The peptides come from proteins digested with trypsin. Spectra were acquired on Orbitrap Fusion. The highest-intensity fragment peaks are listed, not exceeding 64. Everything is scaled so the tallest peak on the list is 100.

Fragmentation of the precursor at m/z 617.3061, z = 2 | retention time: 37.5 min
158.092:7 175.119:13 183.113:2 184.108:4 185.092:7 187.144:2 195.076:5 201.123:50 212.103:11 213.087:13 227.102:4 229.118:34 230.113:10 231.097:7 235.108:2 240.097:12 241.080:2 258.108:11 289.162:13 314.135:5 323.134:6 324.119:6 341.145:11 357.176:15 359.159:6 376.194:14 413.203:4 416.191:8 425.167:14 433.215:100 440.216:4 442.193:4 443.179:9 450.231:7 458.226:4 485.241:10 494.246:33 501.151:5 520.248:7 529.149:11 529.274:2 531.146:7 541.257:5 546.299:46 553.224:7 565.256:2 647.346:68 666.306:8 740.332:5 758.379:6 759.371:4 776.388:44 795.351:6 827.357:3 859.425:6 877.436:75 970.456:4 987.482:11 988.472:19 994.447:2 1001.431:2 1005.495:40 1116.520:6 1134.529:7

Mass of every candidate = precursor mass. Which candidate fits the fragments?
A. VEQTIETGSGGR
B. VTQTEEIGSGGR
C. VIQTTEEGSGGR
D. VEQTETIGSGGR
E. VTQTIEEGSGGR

D - VEQTETIGSGGR.

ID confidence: 0.99
Annotated peaks:
y1: 175.12
y3: 289.16
y4: 376.19
y5: 433.22
y6: 546.30
y7: 647.35
y8: 776.39
y9: 877.44
y10: 1005.50
y11: 1134.53
b2: 229.12
b3: 357.18
b4: 458.23
y1-NH3: 158.09
y5-NH3: 416.19
y6-NH3: 529.27
y8-H2O: 758.38
y9-H2O: 859.43
y10-H2O: 987.48
y10-NH3: 988.47
y10-H2O 2+: 494.25
y11-H2O: 1116.52
b4-H2O: 440.22
a2: 201.12
int QT-H2O: 212.10
int TE-H2O: 213.09
int QT: 230.11
int TE: 231.10
int EQ-H2O: 240.10
int EQ: 258.11